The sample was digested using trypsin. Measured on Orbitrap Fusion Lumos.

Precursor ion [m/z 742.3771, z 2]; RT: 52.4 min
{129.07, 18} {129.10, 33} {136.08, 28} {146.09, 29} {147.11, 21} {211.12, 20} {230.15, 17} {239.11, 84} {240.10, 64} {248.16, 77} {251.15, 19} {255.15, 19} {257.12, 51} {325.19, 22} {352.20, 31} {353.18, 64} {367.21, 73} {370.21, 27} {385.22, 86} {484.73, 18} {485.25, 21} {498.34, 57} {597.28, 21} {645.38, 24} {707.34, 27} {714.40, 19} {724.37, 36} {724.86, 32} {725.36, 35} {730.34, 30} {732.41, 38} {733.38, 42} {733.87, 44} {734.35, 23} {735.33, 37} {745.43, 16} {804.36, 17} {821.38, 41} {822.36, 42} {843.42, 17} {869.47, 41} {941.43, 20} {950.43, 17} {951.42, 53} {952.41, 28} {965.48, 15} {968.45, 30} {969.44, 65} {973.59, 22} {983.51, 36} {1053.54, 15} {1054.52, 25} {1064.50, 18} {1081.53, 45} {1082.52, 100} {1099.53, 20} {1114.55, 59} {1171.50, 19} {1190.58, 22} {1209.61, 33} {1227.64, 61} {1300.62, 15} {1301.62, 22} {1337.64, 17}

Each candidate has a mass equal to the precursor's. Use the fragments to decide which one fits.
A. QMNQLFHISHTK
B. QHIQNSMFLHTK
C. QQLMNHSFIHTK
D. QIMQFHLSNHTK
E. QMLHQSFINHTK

The peptide is QQLMNHSFIHTK (C). Matched b and y ions stand at 6 for A, 6 for B, 13 for C, 6 for D and 5 for E.

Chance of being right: 0.99
Peak identities:
147.11 → y(1)
248.16 → y(2)
385.22 → y(3)
645.38 → y(5)
732.41 → y(6)
869.47 → y(7)
983.51 → y(8)
1114.55 → y(9)
1227.64 → y(10)
257.12 → b(2)
370.21 → b(3)
1099.53 → b(9)
1337.64 → b(11)
129.10 → y(1)-18
230.15 → y(2)-18
367.21 → y(3)-18
714.40 → y(6)-18
1209.61 → y(10)-18
239.11 → b(2)-18
240.10 → b(2)-17
352.20 → b(3)-18
353.18 → b(3)-17
597.28 → b(5)-18
734.35 → b(6)-18
735.33 → b(6)-17
821.38 → b(7)-18
822.36 → b(7)-17
968.45 → b(8)-18
969.44 → b(8)-17
484.73 → b(8)-18^2+
1081.53 → b(9)-18
1082.52 → b(9)-17
733.38 → p-18^2+
733.87 → p-17^2+
251.15 → int(IH)